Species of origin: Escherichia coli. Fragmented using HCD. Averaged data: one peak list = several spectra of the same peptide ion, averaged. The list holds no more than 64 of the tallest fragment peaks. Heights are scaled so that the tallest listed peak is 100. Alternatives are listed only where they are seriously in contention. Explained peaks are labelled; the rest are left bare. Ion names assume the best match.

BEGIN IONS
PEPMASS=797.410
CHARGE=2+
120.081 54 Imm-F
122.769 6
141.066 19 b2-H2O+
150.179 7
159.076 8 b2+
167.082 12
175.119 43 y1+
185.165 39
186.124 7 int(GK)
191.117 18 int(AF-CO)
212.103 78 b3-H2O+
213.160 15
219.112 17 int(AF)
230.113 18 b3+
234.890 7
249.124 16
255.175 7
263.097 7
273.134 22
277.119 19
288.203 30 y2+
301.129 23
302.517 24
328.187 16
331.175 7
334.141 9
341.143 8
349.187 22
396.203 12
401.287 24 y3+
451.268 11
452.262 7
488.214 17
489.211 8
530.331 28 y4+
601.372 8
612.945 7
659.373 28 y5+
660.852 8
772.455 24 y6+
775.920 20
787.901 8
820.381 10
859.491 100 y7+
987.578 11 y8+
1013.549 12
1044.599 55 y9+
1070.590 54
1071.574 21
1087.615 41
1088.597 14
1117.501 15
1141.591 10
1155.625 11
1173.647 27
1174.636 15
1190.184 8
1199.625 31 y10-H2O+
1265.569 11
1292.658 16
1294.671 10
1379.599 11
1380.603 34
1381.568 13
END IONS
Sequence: GTAFE[+43.9898]GKSLEEIIR
Estimated probability: 0.99
Modified residues: carboxylation on E5; Chemical formula: C69H112N18O25; Intensity explained: 46%; Protein match: Superoxide dismutase [Fe] (sodB, P0AGD3); Order not fixed by the main ion series: G1-T2, F4-E5